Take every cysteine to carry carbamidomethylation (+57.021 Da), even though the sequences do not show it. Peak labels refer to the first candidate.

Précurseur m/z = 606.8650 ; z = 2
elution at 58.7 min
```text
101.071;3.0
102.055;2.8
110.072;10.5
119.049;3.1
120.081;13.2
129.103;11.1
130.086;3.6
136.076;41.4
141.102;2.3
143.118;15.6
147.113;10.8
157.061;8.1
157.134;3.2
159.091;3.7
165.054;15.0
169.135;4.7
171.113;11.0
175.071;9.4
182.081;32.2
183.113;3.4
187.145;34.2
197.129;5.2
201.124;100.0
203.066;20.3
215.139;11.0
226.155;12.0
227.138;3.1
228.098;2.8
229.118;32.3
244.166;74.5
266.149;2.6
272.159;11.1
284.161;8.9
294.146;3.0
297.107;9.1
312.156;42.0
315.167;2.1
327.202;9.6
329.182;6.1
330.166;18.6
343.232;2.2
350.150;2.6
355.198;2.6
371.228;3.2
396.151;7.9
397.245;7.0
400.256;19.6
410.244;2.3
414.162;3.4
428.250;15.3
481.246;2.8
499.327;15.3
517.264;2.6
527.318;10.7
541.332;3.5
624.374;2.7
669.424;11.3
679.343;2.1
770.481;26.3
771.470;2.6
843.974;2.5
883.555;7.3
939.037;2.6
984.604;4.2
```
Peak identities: 147.11 is y_1, 244.17 is y_2, 343.23 is y_3, 400.26 is y_4, 499.33 is y_5, 669.42 is y_7, 770.48 is y_8, 883.56 is y_9, 984.60 is y_10, 229.12 is b_2, 330.17 is b_3, 129.10 is y_1-H2O, 130.09 is y_1-NH3, 226.16 is y_2-H2O, 227.14 is y_2-NH3, 312.16 is b_3-H2O, 201.12 is a_2, 143.12 is GI-CO internal, 169.14 is VP-CO internal, 171.11 is GI internal, 187.15 is LT-CO internal, 197.13 is VP internal, 215.14 is LT internal, 272.16 is ITG internal, 327.20 is GIVG internal, 371.23 is TGIV internal
Putative IDs:
1. DLTITGIVGVPK: 0.99
PTMs: none; Formula: C55H97N13O17; Intensity explained: 64%; Order not fixed by the main ion series: D1-L2, G6-I7

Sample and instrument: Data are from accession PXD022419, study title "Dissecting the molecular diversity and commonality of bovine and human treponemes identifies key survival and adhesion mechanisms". Recorded for this sample: organism: Treponema pedis; material: cell pellet. Digest: trypsin. Measured on Q Exactive.